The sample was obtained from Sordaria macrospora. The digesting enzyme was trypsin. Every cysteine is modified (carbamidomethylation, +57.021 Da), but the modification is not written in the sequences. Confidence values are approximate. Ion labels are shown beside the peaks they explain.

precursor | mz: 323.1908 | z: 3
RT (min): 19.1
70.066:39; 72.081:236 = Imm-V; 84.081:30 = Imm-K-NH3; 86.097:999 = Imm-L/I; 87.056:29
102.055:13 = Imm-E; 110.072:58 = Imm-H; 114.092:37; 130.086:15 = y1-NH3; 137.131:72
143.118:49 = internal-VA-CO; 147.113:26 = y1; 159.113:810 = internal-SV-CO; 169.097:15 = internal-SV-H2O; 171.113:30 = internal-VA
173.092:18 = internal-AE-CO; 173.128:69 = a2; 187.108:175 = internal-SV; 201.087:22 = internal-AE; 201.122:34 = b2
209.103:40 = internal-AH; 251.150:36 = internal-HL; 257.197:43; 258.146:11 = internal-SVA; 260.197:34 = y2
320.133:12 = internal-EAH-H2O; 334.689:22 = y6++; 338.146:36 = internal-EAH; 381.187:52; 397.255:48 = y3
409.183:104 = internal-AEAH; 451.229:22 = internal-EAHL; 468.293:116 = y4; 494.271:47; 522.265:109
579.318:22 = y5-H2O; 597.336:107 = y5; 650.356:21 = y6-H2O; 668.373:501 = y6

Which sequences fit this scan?
ISVAEAHLK
Confidence: almost certain, 99%

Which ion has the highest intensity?
Assignment for m/z 86.097: Imm-L/I, i.e. the immonium ion of leucine or isoleucine.

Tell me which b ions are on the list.
b2.